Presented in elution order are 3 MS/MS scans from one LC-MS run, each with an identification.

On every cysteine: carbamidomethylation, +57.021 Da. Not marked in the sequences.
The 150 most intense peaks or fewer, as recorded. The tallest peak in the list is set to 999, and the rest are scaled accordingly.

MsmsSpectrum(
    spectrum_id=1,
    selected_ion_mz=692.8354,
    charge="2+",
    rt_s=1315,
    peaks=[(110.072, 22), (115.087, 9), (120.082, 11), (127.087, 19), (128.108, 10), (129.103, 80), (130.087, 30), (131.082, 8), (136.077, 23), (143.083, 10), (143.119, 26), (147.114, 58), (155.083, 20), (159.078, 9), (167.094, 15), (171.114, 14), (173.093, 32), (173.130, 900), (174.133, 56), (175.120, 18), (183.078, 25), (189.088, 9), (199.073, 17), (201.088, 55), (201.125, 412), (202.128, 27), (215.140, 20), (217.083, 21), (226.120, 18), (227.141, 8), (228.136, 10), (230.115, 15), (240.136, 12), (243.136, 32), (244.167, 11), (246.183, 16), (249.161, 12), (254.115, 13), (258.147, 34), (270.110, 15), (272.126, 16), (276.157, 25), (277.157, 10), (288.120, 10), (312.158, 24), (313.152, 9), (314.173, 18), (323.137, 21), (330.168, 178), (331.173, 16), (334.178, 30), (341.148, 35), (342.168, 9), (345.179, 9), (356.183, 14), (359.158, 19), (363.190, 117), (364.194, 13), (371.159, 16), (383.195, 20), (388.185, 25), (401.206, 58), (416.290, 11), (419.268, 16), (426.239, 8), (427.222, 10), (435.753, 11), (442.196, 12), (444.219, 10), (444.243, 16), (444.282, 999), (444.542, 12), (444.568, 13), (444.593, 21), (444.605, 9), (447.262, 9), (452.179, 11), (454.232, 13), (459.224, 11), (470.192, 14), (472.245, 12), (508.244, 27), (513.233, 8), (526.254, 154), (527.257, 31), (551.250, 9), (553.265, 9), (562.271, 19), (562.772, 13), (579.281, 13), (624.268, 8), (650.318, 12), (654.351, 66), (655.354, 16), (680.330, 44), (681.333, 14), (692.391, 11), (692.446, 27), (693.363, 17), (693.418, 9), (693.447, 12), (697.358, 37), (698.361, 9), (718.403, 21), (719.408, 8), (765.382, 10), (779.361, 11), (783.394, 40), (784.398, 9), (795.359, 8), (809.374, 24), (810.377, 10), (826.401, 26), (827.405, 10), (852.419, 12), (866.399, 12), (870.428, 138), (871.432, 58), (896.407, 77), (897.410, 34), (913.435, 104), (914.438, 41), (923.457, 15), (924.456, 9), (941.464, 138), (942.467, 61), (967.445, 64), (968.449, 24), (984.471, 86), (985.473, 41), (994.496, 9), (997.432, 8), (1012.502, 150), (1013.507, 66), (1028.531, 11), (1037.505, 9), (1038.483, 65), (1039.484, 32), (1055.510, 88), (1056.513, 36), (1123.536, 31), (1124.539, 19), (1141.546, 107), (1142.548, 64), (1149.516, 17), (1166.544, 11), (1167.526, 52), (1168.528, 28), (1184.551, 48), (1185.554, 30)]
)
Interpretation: SLEAASEK(carb)YSEK - near certain
Cleavages seen: 10 of 11 | Protein: Tropomyosin alpha-4 chain (TPM4, P67936) | Residues: 170-181
Fragment matches: 115.087 int. AA-CO, 129.103 y1-H2O, 130.087 y1-NH3, 131.082 int. AS-CO, 136.077 Y immonium, 143.083 int. AA, 147.114 y1, 159.078 int. AS, 173.093 int. EA-CO, 173.130 a2, 174.133 a2 13C, 183.078 int. EA-H2O, 189.088 int. SE-CO, 199.073 int. SE-H2O, 201.088 int. EA, 201.125 b2, 202.128 b2 13C, 215.140 int. LE-CO, 217.083 int. SE, 230.115 int. AAS, 243.136 int. LE, 254.115 int. EAA-H2O, 258.147 y2-H2O, 270.110 int. ASE-H2O, 272.126 int. EAA, 276.157 y2, 288.120 int. ASE, 312.158 b3-H2O, 314.173 int. LEA, 330.168 b3, 331.173 b3 13C, 345.179 y3-H2O, 359.158 int. EAAS, 363.190 y3, 364.194 y3 13C, 383.195 b4-H2O, 388.185 int. SEK(carb), 401.206 b4, 454.232 b5-H2O, 459.224 int. ASEK(carb), 472.245 b5, 508.244 y4-H2O, 526.254 y4, 527.257 y4 13C, 551.250 int. SEK(carb)Y, 680.330 y5-NH3, 681.333 y5-NH3 13C, 697.358 y5, 698.361 y5 13C, 809.374 y6-NH3, 810.377 y6-NH3 13C, 826.401 y6, 827.405 y6 13C, 896.407 y7-NH3, 897.410 y7-NH3 13C, 913.435 y7, 914.438 y7 13C, 967.445 y8-NH3, 968.449 y8-NH3 13C, 984.471 y8, 985.473 y8 13C, 1037.505 y9-H2O, 1038.483 y9-NH3, 1039.484 y9-NH3 13C, 1055.510 y9, 1056.513 y9 13C, 1166.544 y10-H2O, 1167.526 y10-NH3, 1168.528 y10-NH3 13C, 1184.551 y10, 1185.554 y10 13C

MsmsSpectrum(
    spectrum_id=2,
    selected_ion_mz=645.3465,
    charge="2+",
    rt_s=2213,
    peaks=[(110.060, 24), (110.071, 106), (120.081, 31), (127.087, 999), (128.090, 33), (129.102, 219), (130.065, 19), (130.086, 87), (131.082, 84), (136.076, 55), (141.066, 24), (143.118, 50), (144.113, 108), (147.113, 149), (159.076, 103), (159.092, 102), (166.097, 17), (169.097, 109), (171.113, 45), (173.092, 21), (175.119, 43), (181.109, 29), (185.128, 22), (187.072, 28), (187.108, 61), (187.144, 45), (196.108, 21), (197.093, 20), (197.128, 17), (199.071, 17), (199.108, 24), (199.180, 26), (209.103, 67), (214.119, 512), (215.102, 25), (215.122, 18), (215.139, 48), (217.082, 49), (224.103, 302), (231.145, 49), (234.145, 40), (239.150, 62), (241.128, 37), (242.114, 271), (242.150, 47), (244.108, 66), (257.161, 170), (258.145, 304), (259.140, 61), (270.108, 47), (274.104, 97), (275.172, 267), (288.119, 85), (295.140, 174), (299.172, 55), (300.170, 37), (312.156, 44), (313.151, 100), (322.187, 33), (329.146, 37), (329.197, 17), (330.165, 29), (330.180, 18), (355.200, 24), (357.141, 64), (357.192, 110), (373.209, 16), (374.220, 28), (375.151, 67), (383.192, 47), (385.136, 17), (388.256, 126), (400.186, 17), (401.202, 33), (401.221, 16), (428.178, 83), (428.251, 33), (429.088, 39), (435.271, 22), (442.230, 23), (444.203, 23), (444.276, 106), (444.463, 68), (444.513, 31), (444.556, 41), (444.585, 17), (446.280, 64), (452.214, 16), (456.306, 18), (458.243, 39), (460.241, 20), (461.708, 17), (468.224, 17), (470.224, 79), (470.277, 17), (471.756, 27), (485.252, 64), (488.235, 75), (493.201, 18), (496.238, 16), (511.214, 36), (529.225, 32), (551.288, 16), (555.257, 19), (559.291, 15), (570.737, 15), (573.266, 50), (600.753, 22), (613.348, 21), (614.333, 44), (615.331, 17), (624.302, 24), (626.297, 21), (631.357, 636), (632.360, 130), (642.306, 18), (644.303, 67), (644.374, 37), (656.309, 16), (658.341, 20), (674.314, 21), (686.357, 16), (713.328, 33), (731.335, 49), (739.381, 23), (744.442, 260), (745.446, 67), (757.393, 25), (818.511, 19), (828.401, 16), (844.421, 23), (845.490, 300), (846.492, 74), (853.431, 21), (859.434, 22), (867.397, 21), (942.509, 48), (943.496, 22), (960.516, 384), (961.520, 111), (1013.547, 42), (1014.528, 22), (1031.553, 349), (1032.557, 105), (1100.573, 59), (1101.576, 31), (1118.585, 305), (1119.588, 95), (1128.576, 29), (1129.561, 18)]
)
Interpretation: (carb)-KSADTLWGIQK - very likely
Cleavages seen: 9 of 10 | Protein: L-lactate dehydrogenase A chain (LDHA, P00338) | Residues: 318-328
Fragment matches: 129.102 y1-H2O, 130.086 y1-NH3, 131.082 int. SA-CO, 141.066 int. SA-H2O, 143.118 int. GI-CO, 144.113 a1, 147.113 y1, 159.076 int. SA, 159.092 W immonium, 171.113 int. GI, 187.072 int. AD, 187.144 int. TL-CO, 197.128 int. TL-H2O, 199.071 int. DT-H2O, 215.139 int. TL, 217.082 int. DT, 231.145 a2, 241.128 b2-H2O, 242.114 b2-NH3, 242.150 int. IQ, 244.108 int. WG, 257.161 y2-H2O, 258.145 y2-NH3, 259.140 b2, 270.108 int. ADT-H2O, 274.104 int. SAD, 275.172 y2, 288.119 int. ADT, 299.172 int. GIQ, 300.170 int. LW, 312.156 int. DTL-H2O, 313.151 b3-NH3, 330.165 int. DTL, 330.180 b3, 357.192 int. LWG, 375.151 int. SADT, 388.256 y3, 401.202 int. ADTL, 401.221 int. TLW, 428.178 b4-NH3, 428.251 y4-NH3, 458.243 int. TLWG, 470.277 int. LWGI, 471.756 y8-H2O 2+, 485.252 int. WGIQ, 529.225 b5-NH3, 551.288 y10-NH3 2+, 614.333 y5-NH3, 615.331 y5-NH3 13C, 631.357 y5, 632.360 y5 13C, 642.306 b6-NH3, 744.442 y6, 745.446 y6 13C, 845.490 y7, 846.492 y7 13C, 942.509 y8-H2O, 943.496 y8-NH3, 960.516 y8, 961.520 y8 13C, 1013.547 y9-H2O, 1014.528 y9-NH3, 1031.553 y9, 1032.557 y9 13C, 1100.573 y10-H2O, 1101.576 y10-H2O 13C, 1118.585 y10, 1119.588 y10 13C

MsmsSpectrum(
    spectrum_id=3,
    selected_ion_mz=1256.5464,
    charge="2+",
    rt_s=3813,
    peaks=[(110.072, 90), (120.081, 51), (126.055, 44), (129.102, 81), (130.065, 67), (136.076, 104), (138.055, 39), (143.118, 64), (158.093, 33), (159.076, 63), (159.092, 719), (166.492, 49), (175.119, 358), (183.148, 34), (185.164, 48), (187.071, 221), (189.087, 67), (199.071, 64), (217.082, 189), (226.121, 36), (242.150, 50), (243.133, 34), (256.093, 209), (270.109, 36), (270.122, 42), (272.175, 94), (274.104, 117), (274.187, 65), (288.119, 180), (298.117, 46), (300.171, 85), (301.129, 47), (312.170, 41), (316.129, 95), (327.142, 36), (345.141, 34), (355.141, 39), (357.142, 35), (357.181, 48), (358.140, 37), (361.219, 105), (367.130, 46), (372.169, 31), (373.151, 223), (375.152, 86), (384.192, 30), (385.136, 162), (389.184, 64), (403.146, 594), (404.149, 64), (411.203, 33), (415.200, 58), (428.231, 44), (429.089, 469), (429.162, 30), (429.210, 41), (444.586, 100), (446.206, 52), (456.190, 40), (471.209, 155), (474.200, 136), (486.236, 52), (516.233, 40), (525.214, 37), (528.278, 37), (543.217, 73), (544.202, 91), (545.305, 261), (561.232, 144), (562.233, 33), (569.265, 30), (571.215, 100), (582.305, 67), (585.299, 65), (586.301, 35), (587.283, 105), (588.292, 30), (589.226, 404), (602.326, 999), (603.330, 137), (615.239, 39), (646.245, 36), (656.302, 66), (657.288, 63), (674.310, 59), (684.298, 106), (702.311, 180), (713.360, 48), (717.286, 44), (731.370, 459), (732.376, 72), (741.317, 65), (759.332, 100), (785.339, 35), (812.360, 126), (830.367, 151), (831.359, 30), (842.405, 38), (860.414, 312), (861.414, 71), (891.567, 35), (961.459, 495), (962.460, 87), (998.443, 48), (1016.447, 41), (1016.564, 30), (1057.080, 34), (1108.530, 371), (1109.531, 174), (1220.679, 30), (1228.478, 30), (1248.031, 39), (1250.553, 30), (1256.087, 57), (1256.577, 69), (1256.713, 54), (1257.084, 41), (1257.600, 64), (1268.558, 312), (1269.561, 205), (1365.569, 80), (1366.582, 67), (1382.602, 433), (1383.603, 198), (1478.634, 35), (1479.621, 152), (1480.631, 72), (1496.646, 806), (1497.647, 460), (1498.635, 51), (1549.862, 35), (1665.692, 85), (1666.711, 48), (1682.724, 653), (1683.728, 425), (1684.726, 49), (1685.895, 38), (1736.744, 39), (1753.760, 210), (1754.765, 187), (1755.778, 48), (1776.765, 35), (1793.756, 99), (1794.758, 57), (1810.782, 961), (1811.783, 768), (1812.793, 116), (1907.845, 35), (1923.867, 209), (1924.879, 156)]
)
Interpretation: DTGEWLGAWNNCFTEEGPSSVR - near certain
Cleavages seen: 19 of 21 | Protein: NHL repeat-containing protein 3 (NHLRC3, Q5JS37) | Residues: 243-264
Fragment matches: 120.081 F immonium, 158.093 y1-NH3, 159.076 int. TG, 159.092 W immonium, 175.119 y1, 187.071 int. GE, 189.087 a2, 199.071 b2-H2O, 217.082 b2, 242.150 int. LGA, 256.093 b3-H2O, 270.109 int. TGE-H2O, 272.175 int. WL-CO, 274.104 b3, 274.187 y2, 288.119 int. TGE, 298.117 int. EW-H2O, 300.171 int. WL, 301.129 int. WN, 316.129 int. EW, 355.141 int. GEW-H2O, 361.219 y3, 372.169 int. AWN, 373.151 int. GEW, 375.152 a4, 385.136 b4-H2O, 403.146 b4, 404.149 b4 13C, 411.203 int. EWL-H2O, 428.231 int. WLGA, 429.210 int. EWL, 474.200 int. TGEW, 486.236 int. GEWL, 528.278 y5-NH3, 545.305 y5, 561.232 a5, 562.233 a5 13C, 571.215 b5-H2O, 585.299 y6-NH3, 586.301 y6-NH3 13C, 589.226 b5, 602.326 y6, 603.330 y6 13C, 684.298 b6-H2O, 702.311 b6, 713.360 y7-H2O, 731.370 y7, 732.376 y7 13C, 741.317 b7-H2O, 759.332 b7, 812.360 b8-H2O, 830.367 b8, 842.405 y8-H2O, 860.414 y8, 861.414 y8 13C, 961.459 y9, 962.460 y9 13C, 998.443 b9-H2O, 1016.447 b9, 1108.530 y10, 1109.531 y10 13C, 1248.031 precursor-NH3 2+, 1250.553 y11-H2O, 1268.558 y11, 1269.561 y11 13C, 1365.569 y12-NH3, 1366.582 y12-NH3 13C, 1382.602 y12, 1383.603 y12 13C, 1478.634 y13-H2O, 1479.621 y13-NH3, 1480.631 y13-NH3 13C, 1496.646 y13, 1497.647 y13 13C, 1665.692 y14-NH3, 1682.724 y14, 1683.728 y14 13C, 1684.726 y14 13C2, 1736.744 y15-NH3, 1753.760 y15, 1754.765 y15 13C, 1755.778 y15 13C2, 1793.756 y16-NH3, 1794.758 y16-NH3 13C, 1810.782 y16, 1811.783 y16 13C, 1812.793 y16 13C2, 1923.867 y17, 1924.879 y17 13C

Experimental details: The sample material stems from Homo sapiens. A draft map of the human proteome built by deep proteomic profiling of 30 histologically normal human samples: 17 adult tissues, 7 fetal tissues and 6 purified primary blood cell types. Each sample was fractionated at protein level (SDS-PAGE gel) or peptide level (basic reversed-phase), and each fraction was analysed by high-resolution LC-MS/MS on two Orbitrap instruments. Recorded for this sample: clinical group: histologically normal; time: adult; material: adrenal gland; extract: SDS-PAGE gel protein fractionation; method: gel fractionation, LTQ Orbitrap Velos; fraction: 12. Proteolysis: trypsin. The data were collected using HCD fragmentation.